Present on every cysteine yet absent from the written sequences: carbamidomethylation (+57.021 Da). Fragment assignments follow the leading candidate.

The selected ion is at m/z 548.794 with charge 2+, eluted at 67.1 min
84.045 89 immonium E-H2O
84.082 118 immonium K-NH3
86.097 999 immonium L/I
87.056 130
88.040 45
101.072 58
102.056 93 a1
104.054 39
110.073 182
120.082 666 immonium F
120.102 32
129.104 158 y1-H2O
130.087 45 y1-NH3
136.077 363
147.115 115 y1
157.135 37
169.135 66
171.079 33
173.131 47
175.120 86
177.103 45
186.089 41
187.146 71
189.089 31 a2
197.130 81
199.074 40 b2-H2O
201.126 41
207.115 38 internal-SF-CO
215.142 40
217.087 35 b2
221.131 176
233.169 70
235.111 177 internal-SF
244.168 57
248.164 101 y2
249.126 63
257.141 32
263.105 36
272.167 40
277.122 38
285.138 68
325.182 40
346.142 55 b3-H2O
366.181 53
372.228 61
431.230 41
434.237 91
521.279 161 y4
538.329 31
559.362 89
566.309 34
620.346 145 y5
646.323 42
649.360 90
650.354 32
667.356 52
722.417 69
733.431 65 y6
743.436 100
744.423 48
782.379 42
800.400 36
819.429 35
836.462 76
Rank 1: ESFLVSWTK
Match probability: 95%
Mods: none
Formula: C52H77N11O15
Calculated mass: 1095.5601 Da
Bond coverage: 6 of 8
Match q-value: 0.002
From protein: Hexokinase-2 (HK2, P52789)
Position in protein: 165-173
Taxon: Homo sapiens
Neutral mass: 1095.573 Da

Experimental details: The sample is from Homo sapiens. The protein sample was treated with trypsin for digestion. Spectra were recorded on Q Exactive using HCD fragmentation.